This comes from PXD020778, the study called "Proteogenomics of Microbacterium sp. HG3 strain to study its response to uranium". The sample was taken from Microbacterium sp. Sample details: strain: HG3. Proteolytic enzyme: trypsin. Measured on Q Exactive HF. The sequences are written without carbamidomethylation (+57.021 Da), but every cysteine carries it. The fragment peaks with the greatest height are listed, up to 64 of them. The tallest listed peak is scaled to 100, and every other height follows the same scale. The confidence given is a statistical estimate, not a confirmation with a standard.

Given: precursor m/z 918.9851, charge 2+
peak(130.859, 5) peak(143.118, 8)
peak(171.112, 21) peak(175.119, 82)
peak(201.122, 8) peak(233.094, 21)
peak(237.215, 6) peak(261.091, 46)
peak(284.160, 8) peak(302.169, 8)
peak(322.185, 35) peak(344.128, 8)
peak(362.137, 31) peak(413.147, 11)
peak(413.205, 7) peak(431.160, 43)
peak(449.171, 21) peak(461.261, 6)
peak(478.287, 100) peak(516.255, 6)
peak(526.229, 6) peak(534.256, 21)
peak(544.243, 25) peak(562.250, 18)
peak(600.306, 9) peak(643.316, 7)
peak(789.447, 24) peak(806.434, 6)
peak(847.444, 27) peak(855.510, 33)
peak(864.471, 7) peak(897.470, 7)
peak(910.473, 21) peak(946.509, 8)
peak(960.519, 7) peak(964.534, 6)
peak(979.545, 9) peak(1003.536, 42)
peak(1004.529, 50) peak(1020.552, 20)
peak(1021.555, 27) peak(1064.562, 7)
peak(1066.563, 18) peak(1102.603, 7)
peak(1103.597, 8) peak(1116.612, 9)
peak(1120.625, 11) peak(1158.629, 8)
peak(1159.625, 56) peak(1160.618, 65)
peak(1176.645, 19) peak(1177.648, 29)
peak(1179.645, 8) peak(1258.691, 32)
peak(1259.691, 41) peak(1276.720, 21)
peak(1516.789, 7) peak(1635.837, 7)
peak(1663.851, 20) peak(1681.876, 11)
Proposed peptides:
#1 METSIVGVGVGITDRFR (prob. 0.99)
Molecular formula: C79H133N23O25S
Theoretical neutral mass: 1835.9564 Da
Explained intensity: 67%
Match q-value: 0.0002
Residues whose order the peaks leave open: M1-E2, G7-V8, G9-V10, G11-D14
Annotated peaks: 478.287 y3+; 175.119 y1+; 1159.625 y11-NH3+; 261.091 b2+; 431.160 b4-H2O+; 1003.536 y9-NH3+; 1259.691 y12-NH3+ isotope; 322.185 y2+; 1258.691 y12-NH3+; 362.137 b3+; 847.444 y7-NH3+; 544.243 b5-H2O+; 789.447 y6-H2O+; 449.171 b4+; 233.094 a2+; 534.256 a5+; 171.112 int GI; 910.473 p-NH3++; 1020.552 y9+; 1176.645 y11+; 562.250 b5+; 946.509 y8-NH3+; 302.169 int TSI; 344.128 b3-H2O+; 143.118 int GI-CO; 201.122 int SI; 284.160 int TSI-H2O; 1103.597 y10-NH3+ isotope; 1158.629 y11-H2O+; 643.316 b6-H2O+; 1102.603 y10-NH3+; 864.471 y7+; 461.261 y3-NH3+